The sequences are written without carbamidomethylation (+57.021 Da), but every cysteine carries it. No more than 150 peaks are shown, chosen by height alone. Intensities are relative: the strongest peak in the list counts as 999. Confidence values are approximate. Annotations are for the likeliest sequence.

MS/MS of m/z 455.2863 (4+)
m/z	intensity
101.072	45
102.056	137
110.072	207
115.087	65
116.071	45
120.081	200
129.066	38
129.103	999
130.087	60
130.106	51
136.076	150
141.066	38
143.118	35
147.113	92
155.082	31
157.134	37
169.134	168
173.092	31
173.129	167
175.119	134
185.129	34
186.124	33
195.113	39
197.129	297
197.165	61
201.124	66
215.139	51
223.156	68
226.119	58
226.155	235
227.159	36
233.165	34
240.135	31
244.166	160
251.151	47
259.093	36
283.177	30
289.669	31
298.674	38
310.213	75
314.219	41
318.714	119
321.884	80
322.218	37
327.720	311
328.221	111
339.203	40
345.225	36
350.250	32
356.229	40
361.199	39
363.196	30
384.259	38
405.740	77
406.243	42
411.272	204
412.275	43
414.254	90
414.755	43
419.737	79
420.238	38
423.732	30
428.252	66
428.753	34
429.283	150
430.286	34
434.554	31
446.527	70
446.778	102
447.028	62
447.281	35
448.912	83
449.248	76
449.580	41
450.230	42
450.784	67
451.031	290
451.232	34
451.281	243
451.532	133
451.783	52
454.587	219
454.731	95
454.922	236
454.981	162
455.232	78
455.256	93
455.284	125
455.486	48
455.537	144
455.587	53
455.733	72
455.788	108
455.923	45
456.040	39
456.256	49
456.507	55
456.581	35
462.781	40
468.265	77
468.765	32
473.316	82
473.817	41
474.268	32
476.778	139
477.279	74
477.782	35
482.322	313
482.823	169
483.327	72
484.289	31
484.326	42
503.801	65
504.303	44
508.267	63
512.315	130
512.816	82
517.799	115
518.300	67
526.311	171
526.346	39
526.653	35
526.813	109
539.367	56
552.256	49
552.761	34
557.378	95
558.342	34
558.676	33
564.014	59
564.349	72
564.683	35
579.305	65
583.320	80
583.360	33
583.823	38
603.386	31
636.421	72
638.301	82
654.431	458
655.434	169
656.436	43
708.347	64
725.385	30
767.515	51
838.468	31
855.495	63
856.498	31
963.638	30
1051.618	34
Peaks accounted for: 147.113: y1, 244.166: y2, 429.283: y4, 557.378: y5, 654.431: y6, 327.720: y6^2, 767.515: y7, 384.259: y7^2, 963.638: y9, 482.322: y9^2, 321.884: y9^3, 603.386: y11^2, 564.014: y15^3, 356.229: b3, 855.495: b7, 428.252: b7^2, 476.778: b8^2, 1051.618: b9, 526.311: b9^2, 129.103: y1-H2O, 130.087: y1-NH3, 226.155: y2-H2O, 411.272: y4-H2O, 339.203: b3-NH3, 298.674: b5-NH3^2, 725.385: b6-NH3, 363.196: b6-NH3^2, 838.468: b7-NH3, 419.737: b7-NH3^2, 468.265: b8-NH3^2, 517.799: b9-NH3^2, 450.784: precursor-H2O^4, 451.031: precursor-NH3^4, 455.284: precursor^4, 283.177: internal PKG, 310.213: internal LPV, 314.219: internal KGK, 102.056: Imm-E, 130.106: y1-H2O iso1, 227.159: y2-H2O iso1, 322.218: y9^3 iso1, 328.221: y6^2 iso1, 412.275: y4-H2O iso1, 420.238: b7-NH3^2 iso1, 428.753: b7^2 iso1, 430.286: y4 iso1, 451.281: precursor-NH3^4 iso1, 451.532: precursor-NH3^4 iso2, 451.783: precursor-NH3^4 iso3, 455.537: precursor^4 iso1, 455.788: precursor^4 iso2, 456.040: precursor^4 iso3, 468.765: b8-NH3^2 iso1, 477.279: b8^2 iso1, 477.782: b8^2 iso2, 482.823: y9^2 iso1, 483.327: y9^2 iso2, 518.300: b9-NH3^2 iso1, 526.813: b9^2 iso1, 564.349: y15^3 iso1, 564.683: y15^3 iso2, 655.434: y6 iso1, 656.436: y6 iso2, 856.498: b7 iso1
Possible identities:
#1 KLNKEELPVIPKGKPK: 99%
Modified residues: none | Formula: C84H148N22O22 | Theoretical neutral mass: 1817.1139 Da | Backbone bonds with an ion: 11 of 15 | From protein: Coiled-coil domain-containing protein 86 (CCDC86, Q9H6F5) | Order not shown by the fragments: L2-N3, K4-E5, E6-L7, G13-K14

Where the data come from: Species of origin: Homo sapiens. Conditions of this sample: strain: K562; material: cytoplasmic fraction; extract: total protein; method: nanoLC-MS/MS Q Exactive Plus, data-dependent; fraction: unfractionated. Digestion of the proteins employed trypsin. Fragmentation = HCD.